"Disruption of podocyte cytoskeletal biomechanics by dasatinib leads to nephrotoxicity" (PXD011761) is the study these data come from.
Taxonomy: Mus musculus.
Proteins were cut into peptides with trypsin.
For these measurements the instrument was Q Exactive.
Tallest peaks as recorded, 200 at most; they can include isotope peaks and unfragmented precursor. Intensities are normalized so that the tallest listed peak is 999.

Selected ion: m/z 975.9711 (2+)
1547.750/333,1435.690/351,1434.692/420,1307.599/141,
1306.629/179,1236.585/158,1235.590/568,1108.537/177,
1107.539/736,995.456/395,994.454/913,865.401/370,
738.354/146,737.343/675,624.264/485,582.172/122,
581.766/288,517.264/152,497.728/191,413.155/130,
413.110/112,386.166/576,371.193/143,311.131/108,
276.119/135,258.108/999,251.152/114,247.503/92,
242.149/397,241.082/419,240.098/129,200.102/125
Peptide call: LHDEEIQELQAQIQEQ (almost certain)
Source protein: Vimentin (Vim, P20152)
Location: 237-252
Peptide ends: one end was not made by the enzyme
Stretches of unproven order: L1-H2, D3-E5, E15-Q16
Ion assignments: y(2)-H2O+ (258.108); b(8)+ (994.454); b(9)+ (1107.539); b(6)+ (737.343); y(3)-H2O+ (386.166); b(10)+ (1235.590); b(5)+ (624.264); b(12)+ (1434.692); internal IQ (242.149); b(8)+ isotope (995.456); b(7)+ (865.401); b(12)+ isotope (1435.690); b(13)+ (1547.750); b(8)++ (497.728); b(11)+ (1306.629); b(9)+ isotope (1108.537); b(10)+ isotope (1236.585); y(4)+ (517.264); internal EIQ (371.193); y(2)+ (276.119); internal QA (200.102); b(2)+ (251.152)